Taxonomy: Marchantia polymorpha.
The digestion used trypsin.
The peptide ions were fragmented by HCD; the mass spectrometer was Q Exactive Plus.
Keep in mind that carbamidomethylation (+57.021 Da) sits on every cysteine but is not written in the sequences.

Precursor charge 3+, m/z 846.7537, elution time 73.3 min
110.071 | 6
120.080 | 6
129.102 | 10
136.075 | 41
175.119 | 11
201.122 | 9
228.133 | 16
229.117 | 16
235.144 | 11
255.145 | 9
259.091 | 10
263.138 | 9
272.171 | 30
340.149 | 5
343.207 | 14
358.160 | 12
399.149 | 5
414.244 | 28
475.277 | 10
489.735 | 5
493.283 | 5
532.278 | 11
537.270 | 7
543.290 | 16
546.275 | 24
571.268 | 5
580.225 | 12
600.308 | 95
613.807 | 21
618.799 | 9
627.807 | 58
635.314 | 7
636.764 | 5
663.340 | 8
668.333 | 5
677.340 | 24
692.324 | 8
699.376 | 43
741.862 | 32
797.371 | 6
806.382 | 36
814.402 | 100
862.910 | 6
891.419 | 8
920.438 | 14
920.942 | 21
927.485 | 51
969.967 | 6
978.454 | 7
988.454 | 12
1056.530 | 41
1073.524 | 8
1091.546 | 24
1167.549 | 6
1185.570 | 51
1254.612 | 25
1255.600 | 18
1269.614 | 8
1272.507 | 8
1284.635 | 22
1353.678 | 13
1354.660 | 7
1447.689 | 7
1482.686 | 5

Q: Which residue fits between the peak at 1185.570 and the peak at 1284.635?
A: The residue mass of valine (V) is 99.068, which matches the gap of 99.065.

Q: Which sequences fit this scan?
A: VQKHPDADSLYVEEIDVGEAAPR, very strong, 99%

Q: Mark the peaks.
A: imm(H) = 110.071, imm(Y) = 136.075, y1 = 175.119, int. SL = 201.122, b2 = 228.133, int. VE = 229.117, y2-NH3 = 255.145, int. EE = 259.091, y5-H2O²⁺ = 263.138, y2 = 272.171, int. VEE-H2O = 340.149, y3 = 343.207, int. VEE = 358.160, int. PDAD = 399.149, y4 = 414.244, b4-H2O = 475.277, b9²⁺ = 489.735, b4 = 493.283, b10-H2O²⁺ = 537.270, y5 = 543.290, b10²⁺ = 546.275, y6 = 600.308, b11-H2O²⁺ = 618.799, b11²⁺ = 627.807, b12-H2O²⁺ = 668.333, b12²⁺ = 677.340, y7 = 699.376, b13²⁺ = 741.862, y8-NH3 = 797.371, b14²⁺ = 806.382, y8 = 814.402, b8 = 891.419, b16²⁺ = 920.438, b16²⁺ M+1 = 920.942, y9 = 927.485, b17²⁺ = 969.967, b9 = 978.454, y10 = 1056.530, b10-H2O = 1073.524, b10 = 1091.546, y11-H2O = 1167.549, y11 = 1185.570, b11 = 1254.612, parent²⁺ = 1269.614, y12 = 1284.635, b12 = 1353.678, y13 = 1447.689

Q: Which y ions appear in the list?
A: y1, y2, y3, y4, y5, y6, y7, y8, y9, y10, y11, y12 and y13.

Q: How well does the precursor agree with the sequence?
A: Theoretical m/z = 846.7539, thus error = -0.2 ppm.

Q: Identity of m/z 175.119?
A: The peak at m/z 175.119 is assigned to y1, which represents the last residue (R), charge 1+.

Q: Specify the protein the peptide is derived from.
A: methionine--tRNA ligase (Mp_6g20530, A0AAF6BU74), residues 677 to 699; number of other genes with the same peptide: 1.